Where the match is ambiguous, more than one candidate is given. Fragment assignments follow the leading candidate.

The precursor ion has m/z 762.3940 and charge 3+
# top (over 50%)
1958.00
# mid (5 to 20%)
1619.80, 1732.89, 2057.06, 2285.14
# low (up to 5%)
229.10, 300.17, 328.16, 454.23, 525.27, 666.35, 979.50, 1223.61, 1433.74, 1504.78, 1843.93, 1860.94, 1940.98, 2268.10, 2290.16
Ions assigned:
b3: 229.10
a4: 300.17
b4: 328.16
internal-PQLD: 454.23
internal-PQLDA: 525.27
b7: 666.35
y18++: 979.50
y11: 1223.61
y13: 1433.74
y14: 1504.78
y15: 1619.80
y16: 1732.89
y17-NH3: 1843.93
y17: 1860.94
y18-NH3: 1940.98
y18: 1958.00
y19: 2057.06
p: 2285.14
Putative peptide: GGNVPQLDAPISQFSGLKDADR
ID confidence: 0.90
PTMs: none; Chemical formula: C98H157N29O34; Calculated monoisotopic mass: 2284.1448 Da; Precursor mass error: +6.7 ppm; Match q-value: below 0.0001; Protein match: Calcium-dependent secretion activator 1 (Cadps, Q80TJ1); Position in protein: 640-661; Organism: Mus musculus; Precursor neutral mass: 2284.160 Da; Residues the ladder does not order: G1-N3, P10-I11, S12-R22

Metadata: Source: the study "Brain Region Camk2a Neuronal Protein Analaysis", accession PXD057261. The sample material stems from Mus musculus. Digestion enzyme: trypsin. The instrument in this experiment was timsTOF Pro.